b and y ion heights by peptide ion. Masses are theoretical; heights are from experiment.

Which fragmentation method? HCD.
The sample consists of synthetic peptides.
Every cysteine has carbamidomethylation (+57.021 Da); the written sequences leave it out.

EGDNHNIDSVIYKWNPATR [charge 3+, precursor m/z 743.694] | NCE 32
175.119 <10> <y1>
436.741 <17> <y7++>
444.257 <25> <y4>
491.697 <3> <b9++>
518.272 <13> <y8++>
558.299 <29> <y5>
744.379 <100> <y6>
838.941 <5> <y14++>
872.474 <29> <y7>
895.354 <5> <b8>
982.386 <12> <b9>
1035.537 <37> <y8>
1081.454 <15> <b10>
1148.621 <3> <y9>
1194.539 <12> <b11>
1357.602 <4> <b12>

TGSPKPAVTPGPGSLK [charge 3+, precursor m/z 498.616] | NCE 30
147.113 <13> <y1>
159.076 <15> <b2>
246.108 <6> <b3>
251.155 <6> <y5++>
328.192 <65> <y7++>
369.711 <8> <b8++>
378.716 <10> <y8++>
471.256 <4> <b5>
501.303 <17> <y5>
558.325 <23> <y6>
639.346 <16> <b7>
655.377 <100> <y7>
668.385 <5> <y14++>
738.414 <43> <b8>
756.425 <10> <y8>
839.462 <10> <b9>
1023.583 <6> <y11>

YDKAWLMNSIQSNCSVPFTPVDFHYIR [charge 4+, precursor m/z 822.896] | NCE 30
175.119 <16> <y1>
279.098 <5> <b2>
288.203 <8> <y2>
294.666 <4> <y4++>
368.200 <5> <y5++>
407.193 <4> <b3>
425.714 <3> <y6++>
451.266 <13> <y3>
464.575 <6> <y11+++>
475.248 <4> <y7++>
478.230 <13> <b4>
511.742 <3> <b8++>
523.775 <41> <y8++>
555.258 <7> <b9++>
574.298 <32> <y9++>
588.325 <11> <y4>
664.309 <18> <b5>
696.359 <54> <y11++>
735.394 <32> <y5>
745.893 <7> <y12++>
777.393 <20> <b6>
850.421 <23> <y6>
908.433 <15> <b7>
949.489 <9> <y7>
961.463 <3> <y24+++>
1022.476 <7> <b8>
1046.542 <100> <y8>
1109.508 <10> <b9>
1147.589 <27> <y9>
1222.593 <8> <b10>
1294.658 <7> <y10>
1391.711 <64> <y11>

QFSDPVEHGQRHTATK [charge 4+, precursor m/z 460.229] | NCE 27
147.113 <2> <y1>
248.160 <1> <y2>
276.134 <1> <b2>
279.156 <1> <y5++>
319.198 <1> <y3>
345.853 <4> <y9+++>
388.867 <1> <y10+++>
420.245 <1> <y4>
421.890 <2> <y11+++>
449.746 <5> <y8++>
454.241 <100> <y12+++>
478.193 <1> <b4>
492.583 <11> <y13+++>
518.276 <12> <y9++>
521.594 <13> <y14+++>
564.601 <3> <b15+++>
570.617 <1> <y15+++>
575.246 <1> <b5>
582.797 <20> <y10++>
632.331 <8> <y11++>
680.858 <25> <y12++>
738.371 <3> <y13++>
781.887 <2> <y14++>
898.485 <1> <y8>

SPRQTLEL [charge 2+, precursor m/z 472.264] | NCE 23
132.102 <41> <y1>
185.092 <1> <b2>
261.145 <18> <y2>
285.653 <9> <b5++>
341.193 <1> <b3>
342.195 <18> <b6++>
374.229 <2> <y3>
406.717 <75> <b7++>
428.748 <2> <y7++>
469.252 <4> <b4>
570.299 <27> <b5>
683.383 <100> <b6>
759.436 <3> <y6>
812.426 <90> <b7>

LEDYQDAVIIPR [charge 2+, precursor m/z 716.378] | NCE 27
175.119 <23> <y1>
243.134 <63> <b2>
272.172 <100> <y2>
358.161 <38> <b3>
385.256 <74> <y3>
456.269 <12> <y8++>
498.340 <65> <y4>
521.224 <10> <b4>
597.408 <49> <y5>
668.445 <45> <y6>
783.472 <83> <y7>
911.531 <84> <y8>
934.415 <9> <b8>
1047.499 <13> <b9>
1074.594 <26> <y9>
1189.621 <91> <y10>
1318.664 <8> <y11>

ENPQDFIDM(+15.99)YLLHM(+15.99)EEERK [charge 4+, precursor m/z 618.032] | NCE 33
147.113 <15> <y1>
244.093 <38> <b2>
303.214 <12> <y2>
341.146 <100> <b3>
419.192 <5> <y6++>
432.257 <20> <y3>
487.722 <51> <y7++>
504.239 <4> <y11+++>
544.264 <46> <y8++>
561.299 <10> <y4>
584.231 <17> <b5>
600.806 <52> <y9++>
682.337 <57> <y10++>
690.342 <24> <y5>
731.299 <36> <b6>
742.678 <26> <y17+++>
755.855 <19> <y11++>
813.369 <63> <y12++>
837.377 <32> <y6>
869.911 <15> <y13++>
943.445 <5> <y14++>
974.436 <30> <y7>
1000.958 <15> <y15++>
1087.520 <19> <y8>

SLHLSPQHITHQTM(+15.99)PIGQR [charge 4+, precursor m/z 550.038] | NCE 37
175.119 <17> <y1>
201.123 <10> <b2>
285.672 <9> <y5++>
338.182 <37> <b3>
360.199 <36> <y3>
450.738 <8> <b8++>
451.266 <10> <b4>
460.577 <3> <b12+++>
473.283 <14> <y4>
494.260 <5> <b13+++>
538.298 <19> <b5>
542.272 <4> <y9++>
570.336 <100> <y5>
626.333 <5> <b11++>
635.351 <5> <b6>
717.371 <6> <y6>
763.410 <10> <b7>
818.419 <6> <y7>
900.469 <6> <b8>
946.477 <4> <y8>

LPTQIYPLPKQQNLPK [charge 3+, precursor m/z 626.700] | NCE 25
147.113 <26> <y1>
211.144 <25> <b2>
244.166 <82> <y2>
312.192 <8> <b3>
440.250 <18> <b4>
476.782 <49> <y8++>
553.334 <16> <b5>
581.851 <31> <y10++>
663.382 <41> <y11++>
704.403 <6> <b12++>
716.398 <35> <b6>
719.924 <37> <y12++>
727.410 <9> <y6>
761.425 <11> <b13++>
783.954 <32> <y13++>
813.451 <15> <b7>
834.478 <100> <y14++>
883.004 <42> <y15++>
926.535 <21> <b8>
952.557 <33> <y8>
1162.694 <12> <y10>

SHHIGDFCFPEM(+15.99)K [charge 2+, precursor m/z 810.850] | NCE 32
147.113 <10> <y1>
225.098 <100> <b2>
294.148 <35> <y2>
362.157 <95> <b3>
423.191 <18> <y3>
475.241 <28> <b4>
477.698 <7> <b8++>
520.244 <76> <y4>
532.263 <6> <b5>
647.290 <19> <b6>
664.280 <6> <b11++>
667.312 <27> <y5>
698.805 <34> <y11++>
794.358 <7> <b7>
954.389 <23> <b8>
974.411 <8> <y7>
1101.457 <24> <b9>
1146.459 <35> <y9>
1259.543 <23> <y10>
1327.552 <6> <b11>
1396.602 <21> <y11>

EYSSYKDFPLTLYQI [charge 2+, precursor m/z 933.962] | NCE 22
260.160 <100> <y2>
423.224 <85> <y3>
536.308 <18> <y4>
619.345 <6> <y10++>
630.241 <5> <b5>
637.356 <27> <y5>
666.311 <50> <b11++>
722.853 <48> <b12++>
804.385 <47> <b13++>
847.492 <47> <y7>
868.414 <39> <b14++>
873.362 <8> <b7>
1020.431 <71> <b8>
1230.568 <39> <b10>
1237.683 <8> <y10>
1331.615 <41> <b11>
1444.699 <87> <b12>
1607.763 <54> <b13>

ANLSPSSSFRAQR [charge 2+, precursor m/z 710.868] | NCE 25
175.119 <100> <y1>
186.087 <67> <b2>
299.171 <58> <b3>
303.178 <15> <y2>
374.215 <28> <y3>
386.203 <61> <b4>
518.270 <77> <y9++>
561.786 <55> <y10++>
618.328 <27> <y11++>
675.350 <16> <y12++>
1035.533 <57> <y9>
1122.565 <16> <y10>
1246.617 <68> <b12>